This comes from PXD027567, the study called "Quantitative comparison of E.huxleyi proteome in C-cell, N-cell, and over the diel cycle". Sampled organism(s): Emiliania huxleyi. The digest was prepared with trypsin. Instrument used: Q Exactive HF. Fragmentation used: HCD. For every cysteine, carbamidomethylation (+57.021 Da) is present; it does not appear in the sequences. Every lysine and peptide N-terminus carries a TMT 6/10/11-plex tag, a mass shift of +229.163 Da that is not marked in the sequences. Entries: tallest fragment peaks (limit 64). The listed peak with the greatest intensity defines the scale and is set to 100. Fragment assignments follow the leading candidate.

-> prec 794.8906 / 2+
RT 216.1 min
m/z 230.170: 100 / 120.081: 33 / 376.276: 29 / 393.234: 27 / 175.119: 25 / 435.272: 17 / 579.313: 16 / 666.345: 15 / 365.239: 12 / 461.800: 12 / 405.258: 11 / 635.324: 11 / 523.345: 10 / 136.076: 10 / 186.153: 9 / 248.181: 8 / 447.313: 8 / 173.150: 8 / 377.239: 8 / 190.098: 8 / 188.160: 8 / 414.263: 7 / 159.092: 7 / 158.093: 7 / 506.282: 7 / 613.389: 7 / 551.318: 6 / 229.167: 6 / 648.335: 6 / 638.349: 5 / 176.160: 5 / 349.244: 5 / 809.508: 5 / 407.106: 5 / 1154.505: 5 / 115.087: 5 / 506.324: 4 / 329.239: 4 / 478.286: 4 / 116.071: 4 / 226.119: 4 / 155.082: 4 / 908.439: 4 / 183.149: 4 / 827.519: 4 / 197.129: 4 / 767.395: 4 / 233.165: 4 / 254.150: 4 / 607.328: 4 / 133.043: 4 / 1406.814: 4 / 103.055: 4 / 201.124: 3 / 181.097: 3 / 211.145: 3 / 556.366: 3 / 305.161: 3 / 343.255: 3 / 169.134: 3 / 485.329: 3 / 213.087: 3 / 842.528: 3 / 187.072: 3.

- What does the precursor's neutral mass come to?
  Computed: 1587.767 Da. Method: (m/z − 1.00728) × 2.

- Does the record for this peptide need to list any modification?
  No, none.

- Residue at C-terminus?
  R (arginine).

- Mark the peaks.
  175.119,y1
435.272,y3
377.239,b1
506.282,b2
635.324,b3
908.439,b5
1154.505,b7
158.093,y1-NH3
305.161,y2-NH3
349.244,a1
478.286,a2
607.328,a3
407.106,internal CMD
120.081,immonium F
133.043,immonium C(cam)
230.170,whole tag

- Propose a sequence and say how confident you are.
  FEELCMDLFR (secure)

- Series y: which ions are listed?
  y1 and y3.